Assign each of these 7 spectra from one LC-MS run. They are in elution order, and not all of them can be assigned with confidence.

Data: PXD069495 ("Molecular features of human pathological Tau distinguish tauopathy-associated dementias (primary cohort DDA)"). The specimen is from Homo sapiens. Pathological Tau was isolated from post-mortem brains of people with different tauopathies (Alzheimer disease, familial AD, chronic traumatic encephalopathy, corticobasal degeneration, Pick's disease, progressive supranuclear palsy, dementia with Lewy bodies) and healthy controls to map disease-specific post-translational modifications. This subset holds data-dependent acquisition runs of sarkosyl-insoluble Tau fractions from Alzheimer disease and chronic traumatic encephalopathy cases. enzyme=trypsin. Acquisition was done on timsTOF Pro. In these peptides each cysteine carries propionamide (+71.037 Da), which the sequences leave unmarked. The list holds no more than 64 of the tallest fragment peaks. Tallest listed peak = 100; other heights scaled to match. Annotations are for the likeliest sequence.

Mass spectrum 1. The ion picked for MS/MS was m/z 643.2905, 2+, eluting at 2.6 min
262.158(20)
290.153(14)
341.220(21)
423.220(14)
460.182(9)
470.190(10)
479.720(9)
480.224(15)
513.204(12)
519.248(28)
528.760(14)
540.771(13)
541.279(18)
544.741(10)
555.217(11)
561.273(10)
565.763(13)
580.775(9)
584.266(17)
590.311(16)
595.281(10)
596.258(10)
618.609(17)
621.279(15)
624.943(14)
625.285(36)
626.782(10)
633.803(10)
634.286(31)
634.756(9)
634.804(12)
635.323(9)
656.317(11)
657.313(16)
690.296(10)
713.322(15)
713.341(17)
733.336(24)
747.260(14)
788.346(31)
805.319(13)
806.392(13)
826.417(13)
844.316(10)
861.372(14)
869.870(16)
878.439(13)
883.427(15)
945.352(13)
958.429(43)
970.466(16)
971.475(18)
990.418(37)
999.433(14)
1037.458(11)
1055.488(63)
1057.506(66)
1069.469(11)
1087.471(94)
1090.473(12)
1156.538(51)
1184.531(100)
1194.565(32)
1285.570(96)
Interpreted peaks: -
Assignment: not identified

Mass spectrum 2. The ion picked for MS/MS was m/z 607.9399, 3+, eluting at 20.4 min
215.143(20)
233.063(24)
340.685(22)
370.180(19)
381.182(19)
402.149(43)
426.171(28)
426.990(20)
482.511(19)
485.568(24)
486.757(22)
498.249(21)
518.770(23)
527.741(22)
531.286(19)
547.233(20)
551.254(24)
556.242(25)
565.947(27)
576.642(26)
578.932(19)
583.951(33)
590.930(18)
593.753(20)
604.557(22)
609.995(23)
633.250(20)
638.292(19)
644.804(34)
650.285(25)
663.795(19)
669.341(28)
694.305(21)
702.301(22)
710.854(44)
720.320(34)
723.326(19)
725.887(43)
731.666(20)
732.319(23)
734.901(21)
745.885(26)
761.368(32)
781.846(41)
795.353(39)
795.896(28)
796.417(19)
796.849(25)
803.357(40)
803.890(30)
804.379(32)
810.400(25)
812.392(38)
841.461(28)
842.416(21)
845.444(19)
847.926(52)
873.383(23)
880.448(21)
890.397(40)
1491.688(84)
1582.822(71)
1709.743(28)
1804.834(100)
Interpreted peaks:
m/z 761.368: y6
m/z 381.182: y6^2
m/z 890.397: y7 +E
m/z 1491.688: y12
m/z 803.357: y13^2 +N
m/z 578.932: y14^3 +E
m/z 663.795: b11^2
m/z 873.383: y7-NH3
m/z 644.804: y10-NH3^2
Assignment: SENGETWKEHQFDSK
Assignment confidence: low
Not ruled out: none

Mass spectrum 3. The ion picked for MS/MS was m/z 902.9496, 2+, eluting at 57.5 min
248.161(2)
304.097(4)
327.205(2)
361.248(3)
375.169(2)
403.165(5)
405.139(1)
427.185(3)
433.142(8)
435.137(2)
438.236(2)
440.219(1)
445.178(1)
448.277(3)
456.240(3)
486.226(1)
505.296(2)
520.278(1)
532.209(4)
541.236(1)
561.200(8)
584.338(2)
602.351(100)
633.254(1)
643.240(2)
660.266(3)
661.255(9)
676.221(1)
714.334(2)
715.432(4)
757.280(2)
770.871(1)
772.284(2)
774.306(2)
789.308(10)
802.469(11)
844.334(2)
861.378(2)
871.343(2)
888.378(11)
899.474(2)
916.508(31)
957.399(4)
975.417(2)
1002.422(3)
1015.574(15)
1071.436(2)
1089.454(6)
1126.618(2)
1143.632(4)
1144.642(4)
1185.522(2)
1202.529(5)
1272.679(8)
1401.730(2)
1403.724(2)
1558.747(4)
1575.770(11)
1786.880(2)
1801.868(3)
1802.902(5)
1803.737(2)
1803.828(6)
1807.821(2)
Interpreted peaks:
m/z 248.161: y2 +TK
m/z 361.248: y3 +I
m/z 448.277: y4 +S
m/z 505.296: y5 +G
m/z 602.351: y6 +P
m/z 715.432: y7 +L
m/z 802.469: y8 +S
m/z 916.508: y9 +N
m/z 1015.574: y10 +V
m/z 1143.632: y11 +Q
m/z 1272.679: y12 +E
m/z 1401.730: y13 +E
m/z 1575.770: y14 +C
m/z 403.165: b3 +DIC
m/z 532.209: b4 +E
m/z 661.255: b5 +E
m/z 789.308: b6 +Q
m/z 888.378: b7 +V
m/z 1002.422: b8 +N
m/z 1089.454: b9 +S
m/z 1202.529: b10 +L
m/z 584.338: y6-H2O
m/z 899.474: y9-NH3
m/z 1126.618: y11-NH3
m/z 1558.747: y14-NH3
m/z 643.240: b5-H2O
m/z 772.284: b6-NH3
m/z 871.343: b7-NH3
m/z 1071.436: b9-H2O
m/z 1185.522: b10-NH3
m/z 375.169: a3
m/z 633.254: a5
m/z 304.097: internal-CE
m/z 433.142: internal-CEE
m/z 561.200: internal-CEEQ
m/z 1144.642: y11 isotope
Assignment: DICEEQVNSLPGSITK at M+1
Assignment confidence: high
Not ruled out: none
Mods: only the fixed ones
Theoretical neutral mass: 1802.8720 Da
Bond coverage: 13 of 15

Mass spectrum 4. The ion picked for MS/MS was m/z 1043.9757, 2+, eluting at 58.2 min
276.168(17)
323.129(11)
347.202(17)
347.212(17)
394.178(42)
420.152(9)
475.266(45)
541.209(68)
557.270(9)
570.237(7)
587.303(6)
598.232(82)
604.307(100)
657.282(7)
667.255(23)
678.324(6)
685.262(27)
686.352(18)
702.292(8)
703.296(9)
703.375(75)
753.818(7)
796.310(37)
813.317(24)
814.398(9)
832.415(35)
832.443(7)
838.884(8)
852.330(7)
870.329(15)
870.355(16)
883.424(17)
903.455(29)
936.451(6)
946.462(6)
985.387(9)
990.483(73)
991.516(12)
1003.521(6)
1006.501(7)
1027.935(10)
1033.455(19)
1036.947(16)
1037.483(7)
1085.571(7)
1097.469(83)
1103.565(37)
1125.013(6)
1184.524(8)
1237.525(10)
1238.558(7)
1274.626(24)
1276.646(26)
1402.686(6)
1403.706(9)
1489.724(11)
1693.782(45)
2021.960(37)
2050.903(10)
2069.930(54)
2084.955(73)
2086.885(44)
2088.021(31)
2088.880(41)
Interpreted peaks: -
Assignment: not identified

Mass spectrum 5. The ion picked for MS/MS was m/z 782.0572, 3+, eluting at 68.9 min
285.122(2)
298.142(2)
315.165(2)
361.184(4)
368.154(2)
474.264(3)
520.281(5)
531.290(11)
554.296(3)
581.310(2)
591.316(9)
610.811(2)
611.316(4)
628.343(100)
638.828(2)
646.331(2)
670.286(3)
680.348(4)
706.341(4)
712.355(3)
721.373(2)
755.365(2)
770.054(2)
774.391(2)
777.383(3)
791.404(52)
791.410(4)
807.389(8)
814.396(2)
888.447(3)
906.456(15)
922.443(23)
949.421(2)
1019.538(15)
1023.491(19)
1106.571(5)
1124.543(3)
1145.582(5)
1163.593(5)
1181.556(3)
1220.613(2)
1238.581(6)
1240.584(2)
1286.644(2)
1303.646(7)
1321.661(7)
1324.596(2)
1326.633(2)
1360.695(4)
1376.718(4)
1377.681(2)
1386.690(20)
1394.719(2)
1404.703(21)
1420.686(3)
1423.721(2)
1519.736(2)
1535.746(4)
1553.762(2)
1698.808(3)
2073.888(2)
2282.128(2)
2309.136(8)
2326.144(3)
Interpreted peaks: -
Assignment: none found

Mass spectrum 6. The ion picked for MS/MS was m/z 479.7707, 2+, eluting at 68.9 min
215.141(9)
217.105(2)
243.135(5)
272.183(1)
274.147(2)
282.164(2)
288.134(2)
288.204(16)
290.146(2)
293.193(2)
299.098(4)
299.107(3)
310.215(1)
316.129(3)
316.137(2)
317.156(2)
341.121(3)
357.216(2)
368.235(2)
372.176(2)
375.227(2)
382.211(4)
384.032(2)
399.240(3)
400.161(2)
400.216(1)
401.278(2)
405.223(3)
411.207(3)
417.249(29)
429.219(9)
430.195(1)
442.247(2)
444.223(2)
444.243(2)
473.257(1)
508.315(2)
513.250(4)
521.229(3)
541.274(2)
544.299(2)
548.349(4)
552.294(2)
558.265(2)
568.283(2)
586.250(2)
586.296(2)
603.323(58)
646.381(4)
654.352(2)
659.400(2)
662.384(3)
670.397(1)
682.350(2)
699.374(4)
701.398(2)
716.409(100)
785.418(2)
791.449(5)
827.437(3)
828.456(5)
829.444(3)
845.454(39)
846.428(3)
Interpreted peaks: -
Assignment: unidentified

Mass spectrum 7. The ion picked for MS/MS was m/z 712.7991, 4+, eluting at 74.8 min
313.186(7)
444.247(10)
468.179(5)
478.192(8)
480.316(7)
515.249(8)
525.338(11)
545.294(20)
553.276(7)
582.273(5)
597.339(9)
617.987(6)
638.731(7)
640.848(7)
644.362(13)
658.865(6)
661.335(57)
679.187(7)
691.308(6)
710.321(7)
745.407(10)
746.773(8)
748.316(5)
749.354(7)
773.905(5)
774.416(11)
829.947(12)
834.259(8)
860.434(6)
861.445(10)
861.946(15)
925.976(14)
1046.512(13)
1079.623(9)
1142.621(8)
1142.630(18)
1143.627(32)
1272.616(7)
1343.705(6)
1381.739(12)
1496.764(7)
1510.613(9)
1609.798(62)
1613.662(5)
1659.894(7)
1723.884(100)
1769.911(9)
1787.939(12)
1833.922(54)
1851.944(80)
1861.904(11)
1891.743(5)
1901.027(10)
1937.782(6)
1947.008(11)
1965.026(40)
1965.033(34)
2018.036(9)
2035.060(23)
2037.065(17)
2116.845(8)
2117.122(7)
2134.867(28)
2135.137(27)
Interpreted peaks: -
Assignment: unidentified